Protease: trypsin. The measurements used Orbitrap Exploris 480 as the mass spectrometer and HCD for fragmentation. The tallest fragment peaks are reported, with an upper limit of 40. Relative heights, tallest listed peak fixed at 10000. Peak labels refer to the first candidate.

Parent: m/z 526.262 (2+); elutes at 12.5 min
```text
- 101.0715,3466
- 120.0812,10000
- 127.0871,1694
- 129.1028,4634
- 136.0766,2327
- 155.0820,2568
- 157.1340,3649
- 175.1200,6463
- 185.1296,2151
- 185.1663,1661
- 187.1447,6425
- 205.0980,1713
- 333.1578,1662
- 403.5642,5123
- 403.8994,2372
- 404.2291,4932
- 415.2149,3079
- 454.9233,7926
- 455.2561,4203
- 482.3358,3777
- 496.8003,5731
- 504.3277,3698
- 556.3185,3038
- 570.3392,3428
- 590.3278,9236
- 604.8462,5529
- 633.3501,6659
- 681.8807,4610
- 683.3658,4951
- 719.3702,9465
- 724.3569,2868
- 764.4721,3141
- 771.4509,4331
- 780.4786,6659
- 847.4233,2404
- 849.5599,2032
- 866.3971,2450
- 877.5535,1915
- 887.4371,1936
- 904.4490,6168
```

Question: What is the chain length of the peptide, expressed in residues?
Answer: Length: 9 residues.

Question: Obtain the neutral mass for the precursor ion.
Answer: (m/z − 1.00728) × 2 = 1050.509 Da.

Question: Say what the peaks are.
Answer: 175.1200: y1+, 404.2291: y3+, 590.3278: y5+, 719.3702: y6+, 847.4233: y7+, 904.4490: y8+, 205.0980: b2+, 333.1578: b3+, 415.2149: y7-H2O++, 887.4371: y8-NH3+, 101.0715: imm(Q), 120.0812: imm(F)

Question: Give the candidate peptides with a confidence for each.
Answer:
  FGQESVTQR (confidence 99%)

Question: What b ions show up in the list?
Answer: b2 and b3.